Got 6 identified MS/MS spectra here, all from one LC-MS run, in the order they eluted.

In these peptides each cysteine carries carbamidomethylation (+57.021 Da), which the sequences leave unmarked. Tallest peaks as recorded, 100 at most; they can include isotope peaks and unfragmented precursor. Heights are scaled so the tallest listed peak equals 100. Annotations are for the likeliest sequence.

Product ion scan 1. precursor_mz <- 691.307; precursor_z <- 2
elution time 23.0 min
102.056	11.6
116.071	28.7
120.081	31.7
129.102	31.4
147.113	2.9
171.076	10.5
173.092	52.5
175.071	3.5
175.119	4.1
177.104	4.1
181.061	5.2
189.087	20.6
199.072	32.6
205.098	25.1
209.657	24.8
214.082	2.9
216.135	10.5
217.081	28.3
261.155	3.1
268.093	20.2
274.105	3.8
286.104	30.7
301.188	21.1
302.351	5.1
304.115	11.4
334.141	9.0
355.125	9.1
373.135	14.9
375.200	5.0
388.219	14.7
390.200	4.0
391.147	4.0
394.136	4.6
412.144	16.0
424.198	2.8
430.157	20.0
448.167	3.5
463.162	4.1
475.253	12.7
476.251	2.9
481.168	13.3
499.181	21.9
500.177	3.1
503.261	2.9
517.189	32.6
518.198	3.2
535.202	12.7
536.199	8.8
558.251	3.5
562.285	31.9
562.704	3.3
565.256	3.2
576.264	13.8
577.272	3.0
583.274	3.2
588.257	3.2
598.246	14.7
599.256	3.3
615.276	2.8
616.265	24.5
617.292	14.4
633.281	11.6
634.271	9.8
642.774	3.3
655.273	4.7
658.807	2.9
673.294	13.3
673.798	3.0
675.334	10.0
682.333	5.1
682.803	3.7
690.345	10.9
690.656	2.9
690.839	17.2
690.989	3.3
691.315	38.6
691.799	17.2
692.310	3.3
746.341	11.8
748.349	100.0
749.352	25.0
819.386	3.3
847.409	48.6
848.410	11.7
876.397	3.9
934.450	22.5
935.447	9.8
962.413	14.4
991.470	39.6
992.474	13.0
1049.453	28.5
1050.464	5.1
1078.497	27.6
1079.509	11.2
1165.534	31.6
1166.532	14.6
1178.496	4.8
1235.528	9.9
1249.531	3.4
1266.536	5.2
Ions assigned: 116.071 y1, 173.092 y2, 301.188 y3, 388.219 y4, 475.253 y5, 562.285 y6, 748.349 y8, 847.409 y9, 934.450 y10, 991.470 y11, 1078.497 y12, 1165.534 y13, 583.274 y13^2, 217.081 b2, 304.115 b3, 391.147 b4, 448.167 b5, 535.202 b6, 634.271 b7, 1266.536 b14, 1235.528 y14-NH3, 199.072 b2-H2O, 286.104 b3-H2O, 373.135 b4-H2O, 430.157 b5-H2O, 517.189 b6-H2O, 616.265 b7-H2O, 1249.531 b14-NH3, 102.056 a1, 189.087 a2, 682.803 precursor-NH3^2, 175.071 internal SS, 216.135 internal SK, 274.105 internal GES, 390.200 internal SSSK, 749.352 y8 iso1, 848.410 y9 iso1, 935.447 y10 iso1, 992.474 y11 iso1, 1079.509 y12 iso1, 1166.532 y13 iso1
Best hit: (ac)-SSSSGSVGESSSKGP (99%)
PTMs: acetylation on the N-terminus | Intensity explained: 59% | Protein match: Keratin, type I cytoskeletal 10 (KRT10, P13645) | Location: 568-582

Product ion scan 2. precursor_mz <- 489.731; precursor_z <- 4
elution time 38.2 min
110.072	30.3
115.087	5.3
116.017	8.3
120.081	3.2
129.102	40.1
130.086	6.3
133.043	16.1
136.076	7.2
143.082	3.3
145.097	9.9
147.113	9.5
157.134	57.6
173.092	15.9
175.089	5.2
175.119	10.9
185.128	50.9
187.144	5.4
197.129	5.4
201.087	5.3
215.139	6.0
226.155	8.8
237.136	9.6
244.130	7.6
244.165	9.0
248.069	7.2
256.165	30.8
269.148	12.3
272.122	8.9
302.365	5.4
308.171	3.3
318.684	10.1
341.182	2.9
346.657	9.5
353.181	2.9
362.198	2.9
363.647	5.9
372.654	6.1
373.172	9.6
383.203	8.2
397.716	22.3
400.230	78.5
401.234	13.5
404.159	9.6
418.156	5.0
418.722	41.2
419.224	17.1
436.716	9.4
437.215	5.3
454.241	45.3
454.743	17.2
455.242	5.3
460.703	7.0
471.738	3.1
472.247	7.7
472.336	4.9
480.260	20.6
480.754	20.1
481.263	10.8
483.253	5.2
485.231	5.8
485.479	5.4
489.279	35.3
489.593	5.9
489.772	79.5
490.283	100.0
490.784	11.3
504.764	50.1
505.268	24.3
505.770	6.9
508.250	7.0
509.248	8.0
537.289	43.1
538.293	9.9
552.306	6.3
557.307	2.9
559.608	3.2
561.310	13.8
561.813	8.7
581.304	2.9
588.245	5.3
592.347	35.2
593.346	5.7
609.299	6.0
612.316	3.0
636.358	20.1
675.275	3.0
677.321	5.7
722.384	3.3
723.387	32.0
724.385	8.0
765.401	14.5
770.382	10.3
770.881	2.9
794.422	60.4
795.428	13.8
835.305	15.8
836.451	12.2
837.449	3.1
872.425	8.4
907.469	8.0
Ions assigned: 175.119 y1, 400.230 y4, 537.289 y5, 269.148 y5^2, 636.358 y6, 318.684 y6^2, 765.401 y7, 383.203 y7^2, 418.722 y8^2, 907.469 y9, 454.241 y9^2, 504.764 y10^2, 561.310 y11^2, 226.155 b2, 341.182 b3, 588.245 b5, 675.275 b6, 835.305 b7, 418.156 b7^2, 552.306 y11-H2O^2, 485.231 precursor-H2O^4, 485.479 precursor-NH3^4, 244.130 internal TAA, 272.122 internal AAE, 373.172 internal TAAE, 437.215 internal AEVH, 110.072 imm H, 133.043 imm C(cam), 401.234 y4 iso1, 419.224 y8^2 iso1, 454.743 y9^2 iso1, 455.242 y9^2 iso2, 505.268 y10^2 iso1, 505.770 y10^2 iso2, 538.293 y5 iso1, 561.813 y11^2 iso1
Best hit: PKDSCSCLTAAEVHPAGR (99%)
PTMs: only the fixed ones | Intensity explained: 39% | Protein match: Tyrosine-protein kinase receptor UFO (AXL, P30530) | Location: 848-865

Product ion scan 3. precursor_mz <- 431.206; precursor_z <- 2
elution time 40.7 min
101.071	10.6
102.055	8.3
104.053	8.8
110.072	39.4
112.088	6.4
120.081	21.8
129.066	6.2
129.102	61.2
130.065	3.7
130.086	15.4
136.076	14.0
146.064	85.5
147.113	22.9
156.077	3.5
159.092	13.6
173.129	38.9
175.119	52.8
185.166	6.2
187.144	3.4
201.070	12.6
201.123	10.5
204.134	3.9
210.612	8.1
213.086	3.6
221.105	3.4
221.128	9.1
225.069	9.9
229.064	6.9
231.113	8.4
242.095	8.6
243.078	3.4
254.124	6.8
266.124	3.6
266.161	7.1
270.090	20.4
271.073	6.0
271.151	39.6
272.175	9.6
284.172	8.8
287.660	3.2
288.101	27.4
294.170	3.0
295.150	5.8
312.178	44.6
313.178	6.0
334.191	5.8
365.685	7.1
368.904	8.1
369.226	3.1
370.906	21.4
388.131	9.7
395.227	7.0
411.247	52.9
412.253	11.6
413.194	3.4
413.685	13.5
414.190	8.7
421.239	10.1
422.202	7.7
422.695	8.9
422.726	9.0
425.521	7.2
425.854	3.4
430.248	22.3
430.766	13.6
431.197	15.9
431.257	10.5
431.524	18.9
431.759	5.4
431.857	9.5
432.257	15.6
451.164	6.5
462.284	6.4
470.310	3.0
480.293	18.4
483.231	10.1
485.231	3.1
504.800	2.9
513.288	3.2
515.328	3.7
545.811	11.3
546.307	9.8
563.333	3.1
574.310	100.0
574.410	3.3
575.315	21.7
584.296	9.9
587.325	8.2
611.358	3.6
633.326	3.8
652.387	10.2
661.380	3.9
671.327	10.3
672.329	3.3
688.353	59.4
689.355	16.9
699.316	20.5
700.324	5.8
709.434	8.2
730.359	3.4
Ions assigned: 175.119 y1, 312.178 y2, 411.247 y3, 574.310 y4, 287.660 y4^2, 688.353 y5, 288.101 b2, 451.164 b3, 294.170 y2-H2O, 295.150 y2-NH3, 671.327 y5-NH3, 270.090 b2-H2O, 271.073 b2-NH3, 146.064 a1, 422.202 precursor-H2O^2, 422.695 precursor-NH3^2, 104.053 imm M, 110.072 imm H, 112.088 imm R-NH3, 136.076 imm Y, 313.178 y2 iso1, 412.253 y3 iso1, 575.315 y4 iso1, 672.329 y5-NH3 iso1, 689.355 y5 iso1
Best hit: (ac)-MNYVHR (98%)
PTMs: acetylation on the N-terminus | Intensity explained: 45%

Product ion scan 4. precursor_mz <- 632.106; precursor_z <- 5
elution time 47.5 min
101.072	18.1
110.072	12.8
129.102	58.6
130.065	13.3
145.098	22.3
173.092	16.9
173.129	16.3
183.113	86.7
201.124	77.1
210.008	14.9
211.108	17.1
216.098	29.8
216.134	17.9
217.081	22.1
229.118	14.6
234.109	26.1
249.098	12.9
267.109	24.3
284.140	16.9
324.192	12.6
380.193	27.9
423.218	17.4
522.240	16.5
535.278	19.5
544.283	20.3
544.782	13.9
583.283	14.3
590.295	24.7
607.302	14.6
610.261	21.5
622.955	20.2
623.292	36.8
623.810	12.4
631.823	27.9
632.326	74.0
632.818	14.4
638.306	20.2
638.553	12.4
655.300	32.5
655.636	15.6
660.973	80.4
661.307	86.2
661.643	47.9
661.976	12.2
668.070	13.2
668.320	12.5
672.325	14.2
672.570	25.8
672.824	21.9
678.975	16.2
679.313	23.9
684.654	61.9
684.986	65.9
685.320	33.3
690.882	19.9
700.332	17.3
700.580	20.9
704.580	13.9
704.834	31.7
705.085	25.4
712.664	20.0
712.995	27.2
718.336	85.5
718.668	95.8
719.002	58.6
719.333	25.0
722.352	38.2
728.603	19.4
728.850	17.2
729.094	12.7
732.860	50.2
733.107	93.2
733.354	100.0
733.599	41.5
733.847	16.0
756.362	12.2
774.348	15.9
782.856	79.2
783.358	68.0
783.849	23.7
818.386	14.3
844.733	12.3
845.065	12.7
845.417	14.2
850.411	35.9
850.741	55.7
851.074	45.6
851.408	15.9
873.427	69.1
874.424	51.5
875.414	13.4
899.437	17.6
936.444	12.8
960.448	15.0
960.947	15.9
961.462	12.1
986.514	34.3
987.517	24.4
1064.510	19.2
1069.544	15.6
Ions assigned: 234.109 y2, 607.302 y6, 782.856 y14^2, 522.240 y14^3, 622.955 y17^3, 660.973 y18^3, 684.654 y19^3, 718.336 y20^3, 850.411 y23^3, 229.118 b2, 732.860 b13^2, 216.098 y2-H2O, 217.081 y2-NH3, 173.092 y3-NH3^2, 774.348 y14-NH3^2, 211.108 b2-H2O, 324.192 b3-H2O, 590.295 b5-H2O, 873.427 b7-H2O, 986.514 b8-H2O, 544.283 b9-H2O^2, 201.124 a2, 380.193 internal LEH, 101.072 imm Q, 110.072 imm H, 544.782 b9-H2O^2 iso1, 623.292 y17^3 iso1, 661.307 y18^3 iso1, 661.643 y18^3 iso2, 661.976 y18^3 iso3, 684.986 y19^3 iso1, 685.320 y19^3 iso2, 718.668 y20^3 iso1, 719.002 y20^3 iso2, 719.333 y20^3 iso3, 783.358 y14^2 iso1, 850.741 y23^3 iso1, 851.074 y23^3 iso2, 851.408 y23^3 iso3, 874.424 b7-H2O iso1, 987.517 b8-H2O iso1
Best hit: EVLEHPWITANSSKPSNCQNKESASKQS (90%)
PTMs: only the fixed ones | Intensity explained: 53% | Protein match: Aurora kinase A (AURKA, O14965) | Location: 376-403

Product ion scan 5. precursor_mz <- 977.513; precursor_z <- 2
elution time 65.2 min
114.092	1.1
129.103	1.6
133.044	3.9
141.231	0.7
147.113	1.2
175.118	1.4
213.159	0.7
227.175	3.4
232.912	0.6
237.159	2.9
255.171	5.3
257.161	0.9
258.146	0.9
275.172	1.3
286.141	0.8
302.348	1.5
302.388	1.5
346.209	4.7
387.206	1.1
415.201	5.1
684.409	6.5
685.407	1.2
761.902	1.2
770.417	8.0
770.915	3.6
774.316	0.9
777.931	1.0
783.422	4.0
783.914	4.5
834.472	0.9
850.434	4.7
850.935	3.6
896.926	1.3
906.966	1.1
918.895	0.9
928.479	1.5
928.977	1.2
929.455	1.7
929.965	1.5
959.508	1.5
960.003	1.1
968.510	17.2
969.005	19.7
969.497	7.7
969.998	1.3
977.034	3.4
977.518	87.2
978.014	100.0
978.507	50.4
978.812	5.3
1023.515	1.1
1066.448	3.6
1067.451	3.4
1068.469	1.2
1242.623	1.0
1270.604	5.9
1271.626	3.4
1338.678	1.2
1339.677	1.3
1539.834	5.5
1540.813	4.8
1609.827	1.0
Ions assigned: 147.113 y1, 275.172 y2, 346.209 y3, 684.409 y6, 1539.834 y14, 770.417 y14^2, 850.434 y15^2, 906.966 y16^2, 255.171 b2, 415.201 b3, 1270.604 b11, 129.103 y1-H2O, 257.161 y2-H2O, 258.146 y2-NH3, 761.902 y14-NH3^2, 237.159 b2-H2O, 114.092 a1, 227.175 a2, 387.206 a3, 1242.623 a11, 968.510 precursor-H2O^2, 977.518 precursor^2, 133.044 imm C(cam), 685.407 y6 iso1, 770.915 y14^2 iso1, 850.935 y15^2 iso1, 969.005 precursor-H2O^2 iso1, 978.014 precursor^2 iso1, 978.507 precursor^2 iso2
Best hit: (ac)-VLCPSNSSQRVPLQAQK (90%)
PTMs: acetylation on the N-terminus | Intensity explained: 84%

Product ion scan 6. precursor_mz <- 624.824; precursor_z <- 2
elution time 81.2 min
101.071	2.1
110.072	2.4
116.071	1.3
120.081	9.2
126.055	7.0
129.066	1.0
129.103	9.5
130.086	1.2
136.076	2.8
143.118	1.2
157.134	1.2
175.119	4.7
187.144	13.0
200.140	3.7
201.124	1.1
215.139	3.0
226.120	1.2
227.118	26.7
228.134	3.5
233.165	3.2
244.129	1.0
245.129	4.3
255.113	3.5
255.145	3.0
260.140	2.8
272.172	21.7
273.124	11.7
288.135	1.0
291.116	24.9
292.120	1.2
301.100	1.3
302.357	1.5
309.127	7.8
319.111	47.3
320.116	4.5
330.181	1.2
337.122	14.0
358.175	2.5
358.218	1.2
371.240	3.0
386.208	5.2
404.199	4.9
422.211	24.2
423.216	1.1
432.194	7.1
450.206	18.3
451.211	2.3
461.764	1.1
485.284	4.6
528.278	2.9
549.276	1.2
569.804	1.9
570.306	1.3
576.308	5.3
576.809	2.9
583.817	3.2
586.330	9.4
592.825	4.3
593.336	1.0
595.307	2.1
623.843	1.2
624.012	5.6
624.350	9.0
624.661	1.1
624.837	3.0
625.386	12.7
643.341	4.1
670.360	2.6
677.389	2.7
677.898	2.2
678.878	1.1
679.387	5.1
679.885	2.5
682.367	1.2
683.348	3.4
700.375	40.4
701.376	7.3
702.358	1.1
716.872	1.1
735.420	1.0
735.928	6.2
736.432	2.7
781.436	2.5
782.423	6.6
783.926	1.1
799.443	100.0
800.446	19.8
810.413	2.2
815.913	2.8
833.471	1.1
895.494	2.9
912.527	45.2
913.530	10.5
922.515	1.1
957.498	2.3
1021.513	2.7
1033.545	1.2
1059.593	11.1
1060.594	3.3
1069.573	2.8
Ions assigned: 175.119 y1, 272.172 y2, 371.240 y3, 485.284 y4, 586.330 y5, 700.375 y6, 799.443 y7, 912.527 y8, 1059.593 y9, 337.122 b2, 450.206 b3, 549.276 b4, 255.145 y2-NH3, 682.367 y6-H2O, 683.348 y6-NH3, 781.436 y7-H2O, 782.423 y7-NH3, 895.494 y8-NH3, 273.124 b2-CH4SO, 319.111 b2-H2O, 386.208 b3-CH4SO, 432.194 b3-H2O, 309.127 a2, 422.211 a3, 592.825 precursor-CH4SO^2, 120.081 imm F, 320.116 b2-H2O iso1, 423.216 a3 iso1, 451.211 b3 iso1, 701.376 y6 iso1, 800.446 y7 iso1, 913.530 y8 iso1, 1060.594 y9 iso1
Best hit: (ac)-M(ox)FIVNTNVPR (99%)
PTMs: acetylation on the N-terminus and oxidation on M1 | Intensity explained: 66% | Protein match: Macrophage migration inhibitory factor (MIF, P14174) | Location: 3-12

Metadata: The sample is from Homo sapiens. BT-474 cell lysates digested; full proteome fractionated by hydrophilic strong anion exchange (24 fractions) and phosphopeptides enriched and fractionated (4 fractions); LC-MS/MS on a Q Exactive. Conditions of this sample: material: cultured breast cancer cells. The experiment used HCD for fragmentation.